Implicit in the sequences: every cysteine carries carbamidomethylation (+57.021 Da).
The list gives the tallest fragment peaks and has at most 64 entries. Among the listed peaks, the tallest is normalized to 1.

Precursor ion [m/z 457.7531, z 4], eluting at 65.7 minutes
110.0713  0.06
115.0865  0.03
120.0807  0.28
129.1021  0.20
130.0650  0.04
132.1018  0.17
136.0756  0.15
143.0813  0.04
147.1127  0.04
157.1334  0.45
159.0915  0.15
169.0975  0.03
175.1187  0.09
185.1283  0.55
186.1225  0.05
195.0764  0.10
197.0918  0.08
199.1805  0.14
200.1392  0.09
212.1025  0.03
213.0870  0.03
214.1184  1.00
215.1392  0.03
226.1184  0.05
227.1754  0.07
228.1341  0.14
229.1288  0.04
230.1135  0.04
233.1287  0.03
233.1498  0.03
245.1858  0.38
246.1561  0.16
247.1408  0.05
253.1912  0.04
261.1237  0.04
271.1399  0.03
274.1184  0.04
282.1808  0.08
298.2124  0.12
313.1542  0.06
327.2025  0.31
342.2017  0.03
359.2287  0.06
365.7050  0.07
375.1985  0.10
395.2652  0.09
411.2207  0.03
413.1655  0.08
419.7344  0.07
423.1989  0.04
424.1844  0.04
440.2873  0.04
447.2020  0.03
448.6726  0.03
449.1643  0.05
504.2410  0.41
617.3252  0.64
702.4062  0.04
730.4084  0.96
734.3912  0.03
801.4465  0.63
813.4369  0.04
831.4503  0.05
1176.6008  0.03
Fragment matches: y1 132.1018; y2 233.1498; b2^2 129.1021; y2-H2O 215.1392; imm H 110.0713; imm Y 136.0756; imm W 159.0915
Candidates, best first:
1. KKYPYWPHRPIETL - 60%

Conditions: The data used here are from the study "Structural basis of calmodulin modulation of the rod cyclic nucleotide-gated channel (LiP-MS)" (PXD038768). Species: Bos taurus. Enzyme: trypsin. Spectra were recorded on Orbitrap Exploris 480 using HCD fragmentation.